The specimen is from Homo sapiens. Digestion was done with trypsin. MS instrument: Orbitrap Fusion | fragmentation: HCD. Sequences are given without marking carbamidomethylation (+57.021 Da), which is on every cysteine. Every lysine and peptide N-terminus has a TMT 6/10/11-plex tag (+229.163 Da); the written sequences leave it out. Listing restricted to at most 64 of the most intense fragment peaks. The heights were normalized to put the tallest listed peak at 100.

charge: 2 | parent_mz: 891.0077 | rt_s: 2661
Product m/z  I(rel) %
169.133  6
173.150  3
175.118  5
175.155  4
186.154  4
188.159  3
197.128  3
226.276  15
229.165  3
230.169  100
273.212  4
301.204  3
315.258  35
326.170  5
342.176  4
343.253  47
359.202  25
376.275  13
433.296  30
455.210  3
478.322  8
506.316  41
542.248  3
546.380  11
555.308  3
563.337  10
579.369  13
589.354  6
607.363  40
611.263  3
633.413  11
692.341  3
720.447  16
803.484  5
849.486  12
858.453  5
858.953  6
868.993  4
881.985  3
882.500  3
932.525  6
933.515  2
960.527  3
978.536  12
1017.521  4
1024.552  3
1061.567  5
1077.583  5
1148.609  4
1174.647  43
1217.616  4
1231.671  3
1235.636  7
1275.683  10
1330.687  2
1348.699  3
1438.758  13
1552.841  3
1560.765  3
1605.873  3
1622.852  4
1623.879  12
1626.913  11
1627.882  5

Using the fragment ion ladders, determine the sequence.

The precursor's neutral mass is 1780.001 Da, given m/z 891.0077 and charge 2+.

Starting from water plus a proton (19.018), the y series reads from the C-terminus:
y1 376.275: +357.257 = K(+229.16)
y2 433.296: +57.021 = G
y3 546.380: +113.084 = L/I
y4 633.413: +87.033 = S
y5 720.447: +87.034 = S
y6 849.486: +129.039 = E
y7 978.536: +129.050 = E
y9 1174.647: +196.111 = tentatively P + V, order unknown
y11 1438.758: +264.111 = tentatively T + Y, order unknown
Step from the last y ion to MH+: 342.25 = L/I with the terminal +229.16

Reading from the N-terminal end, the b series starts at a proton (1.007):
b1 343.253: +342.246 = L/I with the terminal +229.16
b2 506.316: +163.063 = Y
b3 607.363: +101.047 = T
b5 803.484: +196.121 = tentatively P + V, order unknown
b6 932.525: +129.041 = E
b7 1061.567: +129.042 = E
b8 1148.609: +87.042 = S
b9 1235.636: +87.027 = S
Delta (MH+ - H2O - last b): 527.36 = a gap (residues unknown)

From these steps alone: LYT[gap 196.121]EESSLGK. Any L could be I.

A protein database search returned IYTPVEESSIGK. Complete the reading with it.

PV weighs 196.121, for the gap of 196.121.
The whole peptide comes to 1780.002 Da, against 1780.001 measured.

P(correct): 99%
Ions assigned: 376.28 is y1 +K, 433.30 is y2 +G, 546.38 is y3 +I, 633.41 is y4 +S, 720.45 is y5 +S, 849.49 is y6 +E, 978.54 is y7 +E, 1174.65 is y9 +PV, 1438.76 is y11 +YT, 343.25 is b1 +I, 506.32 is b2 +Y, 607.36 is b3 +T, 803.48 is b5 +PV, 932.53 is b6 +E, 1061.57 is b7 +E, 1148.61 is b8 +S, 1235.64 is b9 +S, 589.35 is b3-H2O, 1217.62 is b9-H2O, 315.26 is a1, 478.32 is a2, 579.37 is a3, 882.50 is prec-NH3²⁺, 169.13 is int(PV-CO), 197.13 is int(PV), 326.17 is int(PVE), 455.21 is int(PVEE), 230.17 is whole tag